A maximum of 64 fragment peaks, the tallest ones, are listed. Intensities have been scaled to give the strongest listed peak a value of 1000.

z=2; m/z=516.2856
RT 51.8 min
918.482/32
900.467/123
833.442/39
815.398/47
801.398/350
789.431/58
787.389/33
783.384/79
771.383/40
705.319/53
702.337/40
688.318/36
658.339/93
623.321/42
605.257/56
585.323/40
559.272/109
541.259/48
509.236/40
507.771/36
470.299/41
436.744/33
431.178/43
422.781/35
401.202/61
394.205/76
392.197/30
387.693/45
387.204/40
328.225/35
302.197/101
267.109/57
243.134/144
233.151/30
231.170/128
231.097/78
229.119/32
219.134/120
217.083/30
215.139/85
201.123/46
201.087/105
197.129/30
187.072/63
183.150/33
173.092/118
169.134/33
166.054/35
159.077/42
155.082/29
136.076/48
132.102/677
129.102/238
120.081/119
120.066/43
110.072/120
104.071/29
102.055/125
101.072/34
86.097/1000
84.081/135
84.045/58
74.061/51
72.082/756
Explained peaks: {"Imm-V": 72.082, "Imm-E-H2O": 84.045, "Imm-K-NH3": 84.081, "Imm-L/I": 86.097, "Imm-E": 102.055, "y1": 132.102, "EV-CO internal": 201.123, "a2": 215.139, "SE internal": 217.083, "EV internal": 229.119, "y2": 231.170, "b2": 243.134, "b7-H2O^2": 392.197, "b7^2": 401.202, "VDSE internal": 431.178, "b4": 470.299, "parent-NH3^2": 507.771, "b5": 585.323, "b7-H2O": 783.384, "y7": 789.431, "b7": 801.398, "b8": 900.467, "y8": 918.482}
Candidate peptides:
1) IEKVDSEVL, probability 0.99
PTMs: none
Chemical formula: C45H78N10O17
Precursor mass error: +1.9 ppm
Matched intensity: 62%
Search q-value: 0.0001
Measured neutral mass: 1030.557 Da
Residues whose order the peaks leave open: K3-V4, S6-E7

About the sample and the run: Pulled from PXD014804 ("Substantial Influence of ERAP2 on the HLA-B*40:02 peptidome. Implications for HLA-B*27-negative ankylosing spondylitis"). Sample species: Homo sapiens. Sample details: strain: HMy2.C1R transfected with HLA-B*40:02; material: B lymphoblastoid cells; extract: HLA class I-bound peptides (W6/32 immunoaffinity, acid elution). Data were acquired on peptides that had not been treated with a protease. Spectra were acquired by HCD fragmentation; the instrument was Q Exactive.